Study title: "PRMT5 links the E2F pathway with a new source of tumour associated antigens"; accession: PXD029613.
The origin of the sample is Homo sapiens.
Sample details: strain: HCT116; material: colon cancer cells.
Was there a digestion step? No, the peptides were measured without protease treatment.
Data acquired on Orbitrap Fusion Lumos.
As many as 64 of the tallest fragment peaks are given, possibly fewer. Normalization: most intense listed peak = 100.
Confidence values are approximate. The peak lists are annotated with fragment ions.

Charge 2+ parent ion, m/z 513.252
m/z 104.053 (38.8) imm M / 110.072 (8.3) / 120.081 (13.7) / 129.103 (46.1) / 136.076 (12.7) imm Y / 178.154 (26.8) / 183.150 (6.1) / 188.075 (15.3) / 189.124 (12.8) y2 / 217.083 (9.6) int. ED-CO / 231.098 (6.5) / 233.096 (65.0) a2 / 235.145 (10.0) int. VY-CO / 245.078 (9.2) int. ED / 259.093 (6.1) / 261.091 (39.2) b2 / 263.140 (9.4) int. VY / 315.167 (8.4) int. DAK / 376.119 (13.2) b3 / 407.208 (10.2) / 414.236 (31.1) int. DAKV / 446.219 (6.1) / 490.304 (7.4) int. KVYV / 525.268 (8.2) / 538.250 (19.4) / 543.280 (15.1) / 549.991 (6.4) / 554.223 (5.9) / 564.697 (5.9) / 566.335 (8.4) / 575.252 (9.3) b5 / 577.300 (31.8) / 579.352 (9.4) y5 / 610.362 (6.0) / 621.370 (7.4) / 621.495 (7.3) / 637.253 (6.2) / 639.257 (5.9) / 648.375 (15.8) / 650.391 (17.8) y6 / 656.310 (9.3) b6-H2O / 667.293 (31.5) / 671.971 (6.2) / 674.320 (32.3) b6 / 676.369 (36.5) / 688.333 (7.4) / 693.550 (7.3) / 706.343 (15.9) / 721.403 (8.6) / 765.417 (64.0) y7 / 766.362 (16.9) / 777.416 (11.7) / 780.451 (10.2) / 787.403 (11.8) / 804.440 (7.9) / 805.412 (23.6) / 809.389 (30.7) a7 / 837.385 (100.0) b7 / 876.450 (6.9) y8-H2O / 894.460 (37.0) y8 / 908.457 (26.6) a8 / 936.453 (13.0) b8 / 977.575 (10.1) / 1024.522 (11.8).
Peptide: MEDAKVYVA - 0.99
Bonds covered: 8 of 8; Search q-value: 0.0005; Protein: Thioredoxin domain-containing protein 5 (TXNDC5, Q8NBS9); Organism: Homo sapiens